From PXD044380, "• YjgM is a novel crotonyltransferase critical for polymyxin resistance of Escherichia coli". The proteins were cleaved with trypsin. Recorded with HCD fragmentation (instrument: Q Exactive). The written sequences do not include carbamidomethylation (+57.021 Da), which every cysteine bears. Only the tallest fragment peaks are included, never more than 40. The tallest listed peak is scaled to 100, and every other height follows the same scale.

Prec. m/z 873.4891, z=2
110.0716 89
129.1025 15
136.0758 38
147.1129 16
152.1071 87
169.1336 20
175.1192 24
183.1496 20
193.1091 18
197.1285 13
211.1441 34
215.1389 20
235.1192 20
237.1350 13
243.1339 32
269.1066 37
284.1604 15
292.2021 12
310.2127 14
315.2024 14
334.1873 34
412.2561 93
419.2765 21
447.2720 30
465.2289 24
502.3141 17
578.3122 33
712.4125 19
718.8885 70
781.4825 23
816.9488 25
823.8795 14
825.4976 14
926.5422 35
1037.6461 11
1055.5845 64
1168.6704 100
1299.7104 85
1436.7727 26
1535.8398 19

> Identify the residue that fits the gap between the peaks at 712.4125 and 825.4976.
Observed difference: 113.0851. Matching residue: leucine or isoleucine (L/I). Residue mass: 113.0841.

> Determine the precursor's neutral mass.
1744.964 Da [(m/z − 1.00728) × 2].

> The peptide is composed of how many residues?
Its length is 14 residues.

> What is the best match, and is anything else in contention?
IPVHMIETINK[Crotonyl]LNR (99%)

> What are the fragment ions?
imm. H (110.0716), internal-PV-CO (169.1336), y1+ (175.1192), a2+ (183.1496), internal-PV (197.1285), b2+ (211.1441), internal-TI (215.1389), internal-VH (237.1350), internal-IE (243.1339), internal-HM (269.1066), b3-H2O+ (292.2021), b3+ (310.2127), internal-PVH (334.1873), a4+ (419.2765), b4+ (447.2720), internal-PVHM (465.2289), b5+ (578.3122), y5+ (712.4125), y11++ (718.8885), y13++ (816.9488), y6+ (825.4976), y7+ (926.5422), y8+ (1055.5845), y9+ (1168.6704), y10+ (1299.7104), y11+ (1436.7727), y12+ (1535.8398)

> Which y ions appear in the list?
y1, y5, y6, y7, y8, y9, y10, y11, y12 and y13.